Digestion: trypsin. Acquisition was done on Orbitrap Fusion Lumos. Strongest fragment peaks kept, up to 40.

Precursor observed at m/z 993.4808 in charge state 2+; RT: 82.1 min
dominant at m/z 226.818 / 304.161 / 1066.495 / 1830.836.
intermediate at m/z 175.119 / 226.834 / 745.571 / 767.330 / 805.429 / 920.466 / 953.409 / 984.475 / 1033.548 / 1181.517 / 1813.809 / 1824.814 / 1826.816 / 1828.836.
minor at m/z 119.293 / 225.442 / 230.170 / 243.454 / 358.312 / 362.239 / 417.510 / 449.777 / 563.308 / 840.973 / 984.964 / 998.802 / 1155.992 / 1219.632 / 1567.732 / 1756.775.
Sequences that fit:
1. (tmtpro)-GGGSLEDLWSFNDER (prob. 99%)
Formula: C80[13C]7H129N21[15N]2O30
Calculated mass: 1984.9451 Da
Precursor error: +1.0 ppm
Bond coverage: 8 of 14
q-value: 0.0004
Identified fragments: y1 at 175.119, y2 at 304.161, b1 at 362.239, b4 at 563.308, y6 at 767.330, b6 at 805.429, b7 at 920.466, y7 at 953.409, precursor-H2O^2+ at 984.475, precursor-NH3^2+ at 984.964, b8 at 1033.548, y8 at 1066.495, y9 at 1181.517, b9 at 1219.632